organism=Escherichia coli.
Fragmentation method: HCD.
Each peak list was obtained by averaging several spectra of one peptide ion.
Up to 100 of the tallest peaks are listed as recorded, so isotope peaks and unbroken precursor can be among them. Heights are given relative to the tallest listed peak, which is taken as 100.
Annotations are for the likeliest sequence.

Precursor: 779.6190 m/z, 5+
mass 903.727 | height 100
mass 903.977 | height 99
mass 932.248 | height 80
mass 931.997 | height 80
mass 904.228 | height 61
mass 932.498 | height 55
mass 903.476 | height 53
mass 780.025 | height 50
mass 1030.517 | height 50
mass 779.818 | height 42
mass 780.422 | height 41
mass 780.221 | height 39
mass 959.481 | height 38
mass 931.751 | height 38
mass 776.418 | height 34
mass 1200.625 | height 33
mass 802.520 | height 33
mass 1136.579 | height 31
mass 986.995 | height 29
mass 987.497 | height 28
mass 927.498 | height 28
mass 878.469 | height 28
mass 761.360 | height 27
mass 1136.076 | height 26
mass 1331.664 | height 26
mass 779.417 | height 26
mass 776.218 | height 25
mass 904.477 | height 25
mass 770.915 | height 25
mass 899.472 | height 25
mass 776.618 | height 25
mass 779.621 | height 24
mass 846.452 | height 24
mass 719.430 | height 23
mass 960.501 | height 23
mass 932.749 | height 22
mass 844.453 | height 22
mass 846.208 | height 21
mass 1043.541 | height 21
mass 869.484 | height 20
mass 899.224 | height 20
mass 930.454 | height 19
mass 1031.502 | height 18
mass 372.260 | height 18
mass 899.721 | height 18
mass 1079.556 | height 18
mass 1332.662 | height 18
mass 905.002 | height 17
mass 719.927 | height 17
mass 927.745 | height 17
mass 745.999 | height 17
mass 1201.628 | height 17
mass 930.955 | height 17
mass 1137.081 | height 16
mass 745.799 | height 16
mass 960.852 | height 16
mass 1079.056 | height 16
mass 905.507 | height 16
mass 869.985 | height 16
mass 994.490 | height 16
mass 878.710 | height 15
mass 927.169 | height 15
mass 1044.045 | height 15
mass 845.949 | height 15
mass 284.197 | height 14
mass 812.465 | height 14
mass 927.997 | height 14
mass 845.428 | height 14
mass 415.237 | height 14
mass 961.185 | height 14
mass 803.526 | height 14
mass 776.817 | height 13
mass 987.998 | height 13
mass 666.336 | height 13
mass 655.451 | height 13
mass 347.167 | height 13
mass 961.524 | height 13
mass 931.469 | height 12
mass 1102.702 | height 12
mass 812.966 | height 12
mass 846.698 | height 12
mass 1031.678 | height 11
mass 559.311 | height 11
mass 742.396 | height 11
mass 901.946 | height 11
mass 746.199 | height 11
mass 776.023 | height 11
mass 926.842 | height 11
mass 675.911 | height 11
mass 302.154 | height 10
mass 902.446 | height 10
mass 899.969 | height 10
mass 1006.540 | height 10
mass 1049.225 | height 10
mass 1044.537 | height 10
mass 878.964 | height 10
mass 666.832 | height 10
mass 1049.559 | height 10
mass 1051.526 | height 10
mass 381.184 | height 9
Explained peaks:
m/z 284.197: b3+
m/z 372.260: y3+
m/z 655.451: y6+
m/z 675.911: y12++
m/z 719.430: y13++
m/z 719.927: y13++ isotope
m/z 776.023: parent-H2O^5
m/z 776.218: parent-NH3^5
m/z 776.418: parent-NH3^5 isotope
m/z 776.618: parent-NH3^5 2nd isotope
m/z 776.817: parent-NH3^5 3rd isotope
m/z 779.621: parent^5
m/z 779.818: parent^5 isotope
m/z 780.025: parent^5 2nd isotope
m/z 780.221: parent^5 3rd isotope
m/z 802.520: y7+
m/z 803.526: y7+ isotope
m/z 812.465: y14++
m/z 812.966: y14++ isotope
m/z 869.484: y15++
m/z 869.985: y15++ isotope
m/z 878.469: b8+
m/z 905.002: y16++
m/z 905.507: y16++ isotope
m/z 926.842: y25+++
m/z 927.169: y25+++ isotope
m/z 927.498: y25+++ 2nd isotope
m/z 930.454: b17++
m/z 930.955: b17++ isotope
m/z 931.469: b25+++
m/z 986.995: b18++
m/z 987.497: b18++ isotope
m/z 987.998: b18++ 2nd isotope
m/z 1043.541: b19++
m/z 1044.045: b19++ isotope
m/z 1044.537: b19++ 2nd isotope
m/z 1079.056: b20++
m/z 1079.556: b20++ isotope
m/z 1102.702: y10+
m/z 1136.076: b21++
m/z 1136.579: b21++ isotope
m/z 1137.081: b21++ 2nd isotope
Suggested sequence: GLITEHVQHTGSQRGEEILANWSTFATKFALVKPK - confident, 99%
Mods: none; Monoisotopic mass: 3893.0588 Da; Explained intensity: 37%; Cleavages seen: 14 of 34; Protein: Glutamate synthase [NADPH] large chain (gltB, P09831); Residues: 1429-1463; Stretches of unproven order: G1-I3, T4-Q8, H9-T10, G11-E17, T24-F25, A26-K28, A30-V32, K33-K35